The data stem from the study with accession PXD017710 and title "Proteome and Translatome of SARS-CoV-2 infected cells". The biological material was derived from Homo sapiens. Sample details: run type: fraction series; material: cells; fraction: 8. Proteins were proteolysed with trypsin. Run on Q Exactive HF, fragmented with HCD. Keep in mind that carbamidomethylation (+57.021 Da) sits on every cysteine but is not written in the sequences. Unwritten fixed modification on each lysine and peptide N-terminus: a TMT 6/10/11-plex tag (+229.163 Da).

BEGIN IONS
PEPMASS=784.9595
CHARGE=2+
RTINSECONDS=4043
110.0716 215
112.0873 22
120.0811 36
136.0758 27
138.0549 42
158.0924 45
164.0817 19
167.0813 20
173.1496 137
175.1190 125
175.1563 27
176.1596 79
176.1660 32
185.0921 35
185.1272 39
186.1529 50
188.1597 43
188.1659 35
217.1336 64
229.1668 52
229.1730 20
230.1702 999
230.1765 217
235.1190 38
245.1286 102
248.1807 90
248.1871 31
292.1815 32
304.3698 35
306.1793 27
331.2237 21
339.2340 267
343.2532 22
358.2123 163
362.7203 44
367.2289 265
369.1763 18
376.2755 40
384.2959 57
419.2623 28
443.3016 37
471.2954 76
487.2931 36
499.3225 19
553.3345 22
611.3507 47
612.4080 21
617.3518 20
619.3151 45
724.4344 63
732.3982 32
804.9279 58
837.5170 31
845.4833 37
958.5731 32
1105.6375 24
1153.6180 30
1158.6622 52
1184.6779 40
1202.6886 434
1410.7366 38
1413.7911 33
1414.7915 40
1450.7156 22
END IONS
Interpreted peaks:
175.1190,y1 +R
619.3151,y6
732.3982,y7 +L
845.4833,y8 +L
958.5731,y9 +L
1105.6375,y10 +F
1202.6886,y11 +P
367.2289,b1 +H
611.3507,b3 +PF
724.4344,b4 +L
837.5170,b5 +L
158.0924,y1-NH3
1184.6779,y11-H2O
339.2340,a1
358.2123,internal PFL
471.2954,internal PFLL
110.0716,immonium H
112.0873,immonium R-NH3
120.0811,immonium F
230.1702,whole tag
Candidates, best first:
1) HPFLLLGTTANR [confident, 99%]
Modified residues: only the fixed ones
Chemical formula: C69[13C]4H118N19[15N]O18
Backbone bonds with an ion: 7 of 11
Precursor neutral mass: 1567.904 Da
Stretches of unproven order: G7-N11